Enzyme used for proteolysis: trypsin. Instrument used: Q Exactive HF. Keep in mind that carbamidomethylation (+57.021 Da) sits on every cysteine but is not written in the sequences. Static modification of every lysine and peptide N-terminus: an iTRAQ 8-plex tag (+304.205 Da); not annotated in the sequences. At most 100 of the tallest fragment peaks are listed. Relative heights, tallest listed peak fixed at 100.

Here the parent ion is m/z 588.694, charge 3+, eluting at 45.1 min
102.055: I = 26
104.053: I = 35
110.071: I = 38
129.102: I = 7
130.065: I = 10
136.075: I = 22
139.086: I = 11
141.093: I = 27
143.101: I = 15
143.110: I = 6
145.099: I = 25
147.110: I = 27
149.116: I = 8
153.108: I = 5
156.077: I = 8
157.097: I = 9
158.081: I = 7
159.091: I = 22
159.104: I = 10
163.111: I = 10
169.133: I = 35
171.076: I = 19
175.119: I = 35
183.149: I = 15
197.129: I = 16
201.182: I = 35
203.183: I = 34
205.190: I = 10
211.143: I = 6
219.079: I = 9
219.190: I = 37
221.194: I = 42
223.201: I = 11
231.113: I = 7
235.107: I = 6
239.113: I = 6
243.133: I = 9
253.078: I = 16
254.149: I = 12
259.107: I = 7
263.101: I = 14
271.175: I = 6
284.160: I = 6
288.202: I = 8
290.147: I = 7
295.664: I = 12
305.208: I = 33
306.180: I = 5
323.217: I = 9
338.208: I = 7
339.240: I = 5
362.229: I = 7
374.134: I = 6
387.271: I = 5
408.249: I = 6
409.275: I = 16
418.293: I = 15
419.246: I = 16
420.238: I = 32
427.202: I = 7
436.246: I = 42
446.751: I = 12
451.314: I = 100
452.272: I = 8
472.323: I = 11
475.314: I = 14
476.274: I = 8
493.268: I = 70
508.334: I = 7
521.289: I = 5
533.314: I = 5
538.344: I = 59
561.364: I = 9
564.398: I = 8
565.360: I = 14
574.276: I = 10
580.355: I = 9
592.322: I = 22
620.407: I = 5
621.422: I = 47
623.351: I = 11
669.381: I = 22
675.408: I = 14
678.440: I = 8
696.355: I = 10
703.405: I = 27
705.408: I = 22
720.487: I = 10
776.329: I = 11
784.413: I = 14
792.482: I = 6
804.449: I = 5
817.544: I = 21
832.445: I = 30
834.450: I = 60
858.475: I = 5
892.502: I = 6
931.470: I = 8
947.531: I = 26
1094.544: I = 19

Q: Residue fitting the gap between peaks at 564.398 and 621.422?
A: Gap of 57.024 observed, consistent with residue mass 57.021 for glycine (G).

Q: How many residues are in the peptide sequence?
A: Its length is 11 residues.

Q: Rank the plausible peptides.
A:
- N(+0.98)TALELPVGIK	99%

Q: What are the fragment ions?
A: y1+ +K 451.314, y2+ +I 564.398, y3+ +G 621.422, y4+ +V 720.487, y5+ +P 817.544, y5++ 409.275, b1+ +N(+0.98) 420.238, b2+ +T 521.289, b3+ +A 592.322, b4+ +L 705.408, b5+ +E 834.450, b6+ +L 947.531, int PVG 254.149, imm E 102.055

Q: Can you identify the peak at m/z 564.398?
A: The peak at m/z 564.398 is the ion y2+, which here means the last 2 residues (IK), charge 1+.

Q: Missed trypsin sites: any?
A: None present.